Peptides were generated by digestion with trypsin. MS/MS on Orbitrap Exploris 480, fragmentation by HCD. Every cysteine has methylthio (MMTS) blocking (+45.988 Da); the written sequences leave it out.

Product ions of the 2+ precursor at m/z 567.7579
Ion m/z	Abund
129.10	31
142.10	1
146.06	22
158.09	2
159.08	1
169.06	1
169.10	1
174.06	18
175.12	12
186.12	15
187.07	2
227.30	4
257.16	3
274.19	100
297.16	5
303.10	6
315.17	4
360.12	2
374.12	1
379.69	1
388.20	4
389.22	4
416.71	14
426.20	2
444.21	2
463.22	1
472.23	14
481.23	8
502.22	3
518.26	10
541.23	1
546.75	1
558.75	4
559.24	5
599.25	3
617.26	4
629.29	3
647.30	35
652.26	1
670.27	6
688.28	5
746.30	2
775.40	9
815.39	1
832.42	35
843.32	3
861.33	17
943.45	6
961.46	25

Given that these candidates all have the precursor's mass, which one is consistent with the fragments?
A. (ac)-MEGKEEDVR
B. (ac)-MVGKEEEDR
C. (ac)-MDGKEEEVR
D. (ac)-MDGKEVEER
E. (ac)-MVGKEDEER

Choice A ((ac)-MEGKEEDVR).

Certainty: 0.99
Assignments:
175.12: y1
274.19: y2
389.22: y3
518.26: y4
647.30: y5
775.40: y6
388.20: y6^2+
832.42: y7
416.71: y7^2+
961.46: y8
481.23: y8^2+
174.06: b1
303.10: b2
360.12: b3
617.26: b5
746.30: b6
861.33: b7
158.09: y1-17
257.16: y2-17
629.29: y5-18
379.69: y6-17^2+
815.39: y7-17
943.45: y8-18
472.23: y8-18^2+
599.25: b5-18
843.32: b7-18
146.06: a1
558.75: parent-18^2+
159.08: int(EG-28)
169.06: int(EG-18)
186.12: int(GK)
187.07: int(EG)
297.16: int(EGK-18)
315.17: int(EGK)
374.12: int(EED)
444.21: int(EGKE)
502.22: int(KEED)